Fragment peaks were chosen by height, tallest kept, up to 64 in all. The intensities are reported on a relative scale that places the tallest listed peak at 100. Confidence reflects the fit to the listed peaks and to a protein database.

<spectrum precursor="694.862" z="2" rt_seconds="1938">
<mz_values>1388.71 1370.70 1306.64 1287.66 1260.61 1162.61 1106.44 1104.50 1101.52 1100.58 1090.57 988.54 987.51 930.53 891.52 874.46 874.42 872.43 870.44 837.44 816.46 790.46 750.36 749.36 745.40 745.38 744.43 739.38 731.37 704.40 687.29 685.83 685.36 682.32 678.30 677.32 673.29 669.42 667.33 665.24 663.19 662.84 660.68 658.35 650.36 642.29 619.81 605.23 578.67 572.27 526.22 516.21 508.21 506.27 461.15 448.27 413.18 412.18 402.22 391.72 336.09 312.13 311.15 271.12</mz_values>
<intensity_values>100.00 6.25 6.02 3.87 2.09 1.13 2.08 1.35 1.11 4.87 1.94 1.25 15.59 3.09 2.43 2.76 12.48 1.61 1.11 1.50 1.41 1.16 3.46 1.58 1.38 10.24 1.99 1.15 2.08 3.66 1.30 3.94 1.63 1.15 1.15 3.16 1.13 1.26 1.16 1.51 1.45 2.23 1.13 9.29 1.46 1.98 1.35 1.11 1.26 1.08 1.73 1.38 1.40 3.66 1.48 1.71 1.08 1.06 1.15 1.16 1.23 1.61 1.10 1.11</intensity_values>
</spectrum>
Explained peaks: y6 658.35 | y7 +S 745.38 | y8 +E 874.42 | y9 +L 987.51 | y10 +L 1100.58 | y11 +C[+57.0215] 1260.61 | b3 +KC[+57.0215]L 402.22 | b6 +LES 731.37 | b10 1101.52 | b2-H2O 271.12 | precursor 1388.71
Ranked matches: {"KC[+57.0215]LLESGSPELR": "almost certain"}
Chemical formula: C58H101N17O20S
Share of listed intensity explained: 61%
Bond coverage: 7 of 11
Source protein: Cholesteryl ester transfer protein (LOC116048675, A0A8D0B0U5)
Residues: 336-347
Order not fixed by the main ion series: G7-E10, L11-R12

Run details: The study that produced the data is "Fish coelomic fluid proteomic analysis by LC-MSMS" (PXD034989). Digestion enzyme: trypsin. Data were collected on timsTOF Pro.